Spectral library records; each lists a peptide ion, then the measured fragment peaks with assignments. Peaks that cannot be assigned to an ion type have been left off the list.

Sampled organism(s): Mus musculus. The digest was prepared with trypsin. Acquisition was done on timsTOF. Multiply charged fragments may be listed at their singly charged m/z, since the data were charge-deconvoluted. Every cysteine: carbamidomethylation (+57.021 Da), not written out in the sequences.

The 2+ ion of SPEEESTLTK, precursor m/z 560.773
84.045 22 imm E-H2O
84.081 68 imm K-NH3
86.097 80 imm L/I
102.055 22 imm E
129.102 100 y1-H2O
130.086 26 y1-NH3
147.113 54 y1
157.097 18 a2
185.092 12 b2
248.161 7 y2
361.245 6 y3
807.405 9 y7
936.449 8 y8
1033.505 19 y9
Estimated probability: 0.99